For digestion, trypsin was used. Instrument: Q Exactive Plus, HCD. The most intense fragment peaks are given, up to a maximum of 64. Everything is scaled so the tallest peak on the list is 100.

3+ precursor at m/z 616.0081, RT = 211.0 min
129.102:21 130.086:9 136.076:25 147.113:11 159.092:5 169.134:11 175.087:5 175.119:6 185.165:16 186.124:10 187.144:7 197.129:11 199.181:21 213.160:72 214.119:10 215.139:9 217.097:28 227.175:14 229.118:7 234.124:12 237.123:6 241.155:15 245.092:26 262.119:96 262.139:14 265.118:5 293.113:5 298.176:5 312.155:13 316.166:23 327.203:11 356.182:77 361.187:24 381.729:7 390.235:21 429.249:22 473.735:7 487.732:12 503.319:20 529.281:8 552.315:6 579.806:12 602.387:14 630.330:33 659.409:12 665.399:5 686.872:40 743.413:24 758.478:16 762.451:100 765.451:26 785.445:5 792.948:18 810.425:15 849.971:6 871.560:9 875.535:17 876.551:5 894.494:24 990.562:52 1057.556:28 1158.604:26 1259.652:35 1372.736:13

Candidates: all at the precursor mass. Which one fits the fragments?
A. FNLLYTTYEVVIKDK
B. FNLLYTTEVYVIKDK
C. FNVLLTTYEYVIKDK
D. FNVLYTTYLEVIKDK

Choice C (FNVLLTTYEYVIKDK).

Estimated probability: 0.90
Assigned peaks: b2 (262.119) | int(VL) (213.160) | y11(2+) (686.872) | y10 (1259.652) | y10(2+) (630.330) | y8 (1057.556) | y9 (1158.604) | y6 (765.451) | b2-NH3 (245.092) | imm(Y) (136.076) | b3 (361.187) | y7 (894.494) | y12(2+) (743.413) | y1-H2O (129.102) | y3 (390.235) | int(LL-CO) (199.181) | y4 (503.319) | int(VL-CO) (185.165) | y5 (602.387) | y2 (262.139) | int(LL) (227.175) | y11 (1372.736) | y9(2+) (579.806) | a2 (234.124) | int(NVL) (327.203) | int(LT-H2O) (197.129) | y1 (147.113) | int(NV) (214.119) | int(NV-CO) (186.124) | int(LT) (215.139) | y1-NH3 (130.086) | y8(2+) (529.281) | int(LT-CO) (187.144) | y14(2+) (849.971) | int(TY-CO) (237.123) | int(YE) (293.113) | int(TY) (265.118)